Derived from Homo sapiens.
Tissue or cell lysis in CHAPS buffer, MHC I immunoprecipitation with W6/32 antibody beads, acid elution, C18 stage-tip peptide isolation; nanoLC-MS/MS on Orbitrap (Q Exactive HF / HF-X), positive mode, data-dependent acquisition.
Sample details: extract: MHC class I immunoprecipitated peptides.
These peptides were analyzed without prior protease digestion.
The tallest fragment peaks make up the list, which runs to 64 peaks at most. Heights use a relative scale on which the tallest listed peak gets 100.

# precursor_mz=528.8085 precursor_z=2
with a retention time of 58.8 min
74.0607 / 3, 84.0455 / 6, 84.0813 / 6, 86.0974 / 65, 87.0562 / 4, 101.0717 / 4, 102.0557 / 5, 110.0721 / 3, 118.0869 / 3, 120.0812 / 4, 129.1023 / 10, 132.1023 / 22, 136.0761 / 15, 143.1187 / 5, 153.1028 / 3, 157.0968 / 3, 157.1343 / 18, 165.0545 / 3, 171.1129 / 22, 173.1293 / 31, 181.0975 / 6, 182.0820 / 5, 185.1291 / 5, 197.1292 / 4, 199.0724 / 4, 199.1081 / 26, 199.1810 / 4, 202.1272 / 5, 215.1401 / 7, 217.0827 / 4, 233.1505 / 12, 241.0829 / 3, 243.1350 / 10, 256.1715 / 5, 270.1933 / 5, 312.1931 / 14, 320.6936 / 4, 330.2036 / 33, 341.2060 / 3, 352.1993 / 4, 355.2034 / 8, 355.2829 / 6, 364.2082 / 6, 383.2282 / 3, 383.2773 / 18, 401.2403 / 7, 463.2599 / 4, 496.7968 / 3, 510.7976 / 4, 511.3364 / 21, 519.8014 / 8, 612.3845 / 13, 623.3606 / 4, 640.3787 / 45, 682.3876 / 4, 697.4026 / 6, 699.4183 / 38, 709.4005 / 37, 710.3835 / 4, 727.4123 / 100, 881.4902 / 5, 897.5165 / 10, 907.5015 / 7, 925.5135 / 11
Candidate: RLIQESPTL [99%]
Formula: C46H81N13O15
Monoisotopic mass: 1055.5975 Da
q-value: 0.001
Observed mass: 1055.602 Da
Fragment matches: 132.10 y1+ | 233.15 y2+ | 330.20 y3+ | 270.19 b2+ | 383.28 b3+ | 511.34 b4+ | 256.17 b4++ | 640.38 b5+ | 320.69 b5++ | 727.41 b6+ | 364.21 b6++ | 925.51 b8+ | 463.26 b8++ | 215.14 y2-H2O+ | 312.19 y3-H2O+ | 709.40 b6-H2O+ | 710.38 b6-NH3+ | 355.20 b6-H2O++ | 907.50 b8-H2O+ | 355.28 a3+ | 612.38 a5+ | 699.42 a6+ | 897.52 a8+ | 519.80 precursor-H2O++ | 171.11 int PT-CO | 181.10 int PT-H2O | 199.07 int ES-H2O | 199.11 int PT | 217.08 int ES | 74.06 imm T | 84.05 imm E-H2O | 86.10 imm L/I | 101.07 imm Q | 102.06 imm E